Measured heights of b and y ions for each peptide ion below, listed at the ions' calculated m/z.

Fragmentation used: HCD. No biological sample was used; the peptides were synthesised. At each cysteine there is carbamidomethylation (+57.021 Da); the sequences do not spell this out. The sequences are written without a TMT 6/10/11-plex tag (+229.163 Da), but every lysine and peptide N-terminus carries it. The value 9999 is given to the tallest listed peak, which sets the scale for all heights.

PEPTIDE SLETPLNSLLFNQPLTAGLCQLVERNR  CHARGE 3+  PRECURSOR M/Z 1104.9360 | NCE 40
175.119 1800 <y1>
289.162 1300 <y2>
317.202 3501 <b1>
393.733 100 <y6²⁺>
430.286 2199 <b2>
445.263 1000 <y3>
457.762 100 <y7²⁺>
537.777 200 <y8²⁺>
559.329 6801 <b3>
574.306 300 <y4>
594.319 200 <y9²⁺>
622.830 400 <y10²⁺>
658.349 400 <y11²⁺>
660.377 9999 <b4>
673.374 200 <y5>
708.872 300 <y12²⁺>
757.429 400 <b5>
765.414 100 <y13²⁺>
786.458 300 <y6>
813.941 1899 <y14²⁺>
870.513 3701 <b6>
877.970 300 <y15²⁺>
914.517 300 <y7>
934.992 200 <y16²⁺>
984.556 2199 <b7>
1008.526 500 <y17²⁺>
1065.068 400 <y18²⁺>
1071.588 3501 <b8>
1074.547 200 <y8>
1121.610 300 <y19²⁺>
1165.126 300 <y20²⁺>
1184.672 2400 <b9>
1187.631 100 <y9>
1222.147 300 <y21²⁺>
1244.653 400 <y10>
1278.689 100 <y22²⁺>
1297.756 1300 <b10>
1315.690 200 <y11>
1327.216 1100 <y23²⁺>
1377.740 400 <y24²⁺>
1416.738 400 <y12>
1444.825 300 <b11>
1498.803 200 <y26²⁺>
1512.823 400 <b25²⁺>
1529.822 100 <y13>
1558.868 200 <b12>
1569.845 400 <b26²⁺>
1626.874 500 <y14>
1686.926 100 <b13>

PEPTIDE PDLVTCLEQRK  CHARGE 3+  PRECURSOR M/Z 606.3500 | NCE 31
330.721 9999 <y3²⁺>
376.276 3401 <y1>
442.250 5898 <b2>
555.334 1700 <b3>
582.324 1100 <y7²⁺>
631.858 1200 <y8²⁺>
654.402 2300 <b4>
660.435 400 <y3>
688.400 9901 <y9²⁺>
721.387 1000 <b10²⁺>
745.914 1100 <y10²⁺>
755.450 1700 <b5>
915.481 1700 <b6>
1028.565 900 <b7>
1062.593 300 <y6>
1157.607 3798 <b8>
1163.640 600 <y7>

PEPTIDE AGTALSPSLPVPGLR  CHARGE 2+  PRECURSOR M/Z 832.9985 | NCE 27
175.119 4199 <y1>
301.207 5600 <b1>
358.229 1800 <b2>
442.277 6401 <y4>
459.276 3798 <b3>
530.314 6601 <b4>
638.398 3601 <y6>
643.398 7997 <b5>
730.430 9999 <b6>
751.482 700 <y7>
838.515 500 <y8>
914.514 1000 <b8>
935.567 8100 <y9>
1022.599 4699 <y10>
1027.599 2800 <b9>
1135.683 2099 <y11>
1206.720 1600 <y12>
1223.720 3798 <b11>
1307.768 600 <y13>
1490.878 400 <b14>

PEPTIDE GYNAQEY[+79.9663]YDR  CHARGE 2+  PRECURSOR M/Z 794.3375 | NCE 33
175.119 9999 <y1>
287.192 1800 <b1>
290.146 600 <y2>
450.255 1600 <b2>
453.209 500 <y3>
564.298 1899 <b3>
635.335 1700 <b4>
696.239 1500 <y4>
763.394 1999 <b5>
825.281 500 <y5>
892.436 2199 <b6>
953.340 100 <y6>
1024.377 800 <y7>
1135.466 700 <b7>
1138.420 600 <y8>
1298.529 300 <b8>
1301.483 400 <y9>
1413.556 2199 <b9>

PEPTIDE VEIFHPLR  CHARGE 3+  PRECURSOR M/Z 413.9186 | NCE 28
175.119 1300 <y1>
193.132 900 <y3²⁺>
261.661 2400 <y4²⁺>
288.203 300 <y2>
329.239 300 <b1>
335.195 400 <y5²⁺>
385.256 9999 <y3>
391.737 300 <y6²⁺>
428.250 1700 <b5²⁺>
458.281 1899 <b2>
522.315 1500 <y4>
571.365 2500 <b3>
669.383 300 <y5>
718.434 3200 <b4>

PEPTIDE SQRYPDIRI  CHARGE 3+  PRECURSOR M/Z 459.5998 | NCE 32
132.102 100 <y1>
288.203 3000 <y2>
301.185 1100 <b3²⁺>
307.187 300 <y5²⁺>
317.202 200 <b1>
382.716 300 <b4²⁺>
401.287 3798 <y3>
445.261 300 <b2>
488.756 9999 <b6²⁺>
516.314 200 <y4>
545.298 300 <b7²⁺>
613.367 700 <y5>
776.430 200 <y6>

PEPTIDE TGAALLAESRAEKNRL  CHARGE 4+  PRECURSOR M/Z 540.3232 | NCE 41
132.102 741 <y1>
288.203 123 <y2>
331.218 370 <b1>
380.256 617 <y4²⁺>
388.239 987 <b2>
401.577 3703 <y8³⁺>
402.246 741 <y3>
444.777 370 <y5²⁺>
459.276 3950 <b3>
468.270 864 <y10³⁺>
480.295 987 <y6²⁺>
505.965 617 <y11³⁺>
530.314 9999 <b4>
558.346 247 <y7²⁺>
586.349 370 <b13³⁺>
591.018 247 <y14³⁺>
600.351 617 <b10²⁺>
601.862 987 <y8²⁺>
610.025 864 <y15³⁺>
624.363 1482 <b14³⁺>
643.398 6049 <b5>
666.383 741 <y9²⁺>
700.391 617 <b12²⁺>
701.902 2715 <y10²⁺>
756.482 864 <b6>
758.444 1728 <y11²⁺>
814.986 741 <y12²⁺>
827.519 494 <b7>
850.504 617 <y13²⁺>
886.023 370 <y14²⁺>
914.534 1111 <y15²⁺>

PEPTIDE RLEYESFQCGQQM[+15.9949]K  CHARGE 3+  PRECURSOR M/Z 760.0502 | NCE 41
193.639 816 <b1²⁺>
250.181 102 <b2²⁺>
262.159 102 <y2²⁺>
314.703 3164 <b3²⁺>
376.276 9999 <y1>
386.271 2551 <b1>
396.234 1122 <b4²⁺>
460.756 6020 <b5²⁺>
499.355 510 <b2>
504.272 5507 <b6²⁺>
523.311 1734 <y2>
577.806 2142 <b7²⁺>
628.398 2448 <b3>
641.835 3469 <b8²⁺>
651.370 1122 <y3>
721.850 510 <b9²⁺>
750.361 1122 <b10²⁺>
779.428 204 <y4>
791.461 918 <b4>
814.390 714 <b11²⁺>
836.450 510 <y5>
920.504 3469 <b5>
996.480 306 <y6>
1007.536 2959 <b6>
1154.604 2142 <b7>
1282.663 1224 <b8>
1499.715 204 <b10>
1627.774 102 <b11>

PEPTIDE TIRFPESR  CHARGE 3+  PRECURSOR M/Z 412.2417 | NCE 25
175.119 1600 <y1>
244.627 2700 <y4²⁺>
262.151 9301 <y2>
300.705 6098 <b3²⁺>
318.161 600 <y5²⁺>
331.218 900 <b1>
374.239 1800 <b4²⁺>
391.194 800 <y3>
422.766 600 <b5²⁺>
444.302 1200 <b2>
452.754 400 <y7²⁺>
487.287 9999 <b6²⁺>
488.246 4399 <y4>
530.803 1800 <b7²⁺>
635.315 1899 <y5>

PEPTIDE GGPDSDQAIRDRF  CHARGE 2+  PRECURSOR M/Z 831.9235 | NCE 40
287.192 2099 <b1>
322.187 5698 <y2>
344.213 2400 <b2>
437.214 1200 <y3>
453.251 1100 <y7²⁺>
554.281 600 <y9²⁺>
556.293 9999 <b4>
643.325 900 <b5>
671.333 2600 <b11²⁺>
749.384 3000 <b12²⁺>
758.352 7499 <b6>
886.410 1600 <b7>
905.495 1500 <y7>
957.448 2600 <b8>
1070.532 1300 <b9>
1107.554 500 <y9>
1226.633 300 <b10>
1341.660 800 <b11>

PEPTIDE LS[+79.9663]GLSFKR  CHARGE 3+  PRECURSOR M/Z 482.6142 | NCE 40
175.119 9999 <y1>
266.692 800 <y2²⁺>
340.226 1100 <y3²⁺>
343.254 2600 <b1>
383.742 1700 <y4²⁺>
440.284 1500 <y5²⁺>
468.795 2800 <y6²⁺>
567.274 300 <b3>
766.477 400 <y4>